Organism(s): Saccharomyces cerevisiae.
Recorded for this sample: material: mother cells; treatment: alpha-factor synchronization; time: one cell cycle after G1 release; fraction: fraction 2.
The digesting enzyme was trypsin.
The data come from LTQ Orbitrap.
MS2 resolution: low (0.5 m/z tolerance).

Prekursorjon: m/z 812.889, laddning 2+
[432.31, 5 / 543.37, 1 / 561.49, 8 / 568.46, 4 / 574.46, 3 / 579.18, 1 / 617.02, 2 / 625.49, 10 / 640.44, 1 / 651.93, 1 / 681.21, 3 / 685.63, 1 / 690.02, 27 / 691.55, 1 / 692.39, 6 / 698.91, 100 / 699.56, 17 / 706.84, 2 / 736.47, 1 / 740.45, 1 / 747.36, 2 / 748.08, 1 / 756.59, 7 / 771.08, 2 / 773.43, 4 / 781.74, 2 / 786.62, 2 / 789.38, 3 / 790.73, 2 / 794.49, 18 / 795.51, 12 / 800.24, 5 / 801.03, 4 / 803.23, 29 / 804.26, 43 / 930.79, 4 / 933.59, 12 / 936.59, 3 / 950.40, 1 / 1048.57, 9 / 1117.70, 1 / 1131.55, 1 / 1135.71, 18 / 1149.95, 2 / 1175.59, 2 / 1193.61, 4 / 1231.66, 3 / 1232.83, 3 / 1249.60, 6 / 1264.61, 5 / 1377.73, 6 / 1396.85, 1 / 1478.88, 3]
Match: LDFNSDDEKEALTK (0.99)
Mods: none
Formula: C69H109N17O28
Bonds covered: 12 of 13
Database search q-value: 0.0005
Source protein: ATP-dependent RNA helicase DOB1 (MTR4, P47047)
Species: Saccharomyces cerevisiae
Precursor neutral mass: 1623.763 Da
Order not fixed by the main ion series: D7-E8
Assignments: y4 at 432.31; y5 at 561.49; y10^2 at 568.46; y11^2 at 625.49; b6 at 692.39; y12^2 at 698.91; y13^2 at 756.59; b7-H2O at 789.38; precursor-H2O^2 at 804.26; y8 at 933.59; b8 at 936.59; y9 at 1048.57; y10 at 1135.71; b10-H2O at 1175.59; b10 at 1193.61; y11-H2O at 1231.66; y11-H2O 13C at 1232.83; y11 at 1249.60; b11 at 1264.61; b12 at 1377.73; b13 at 1478.88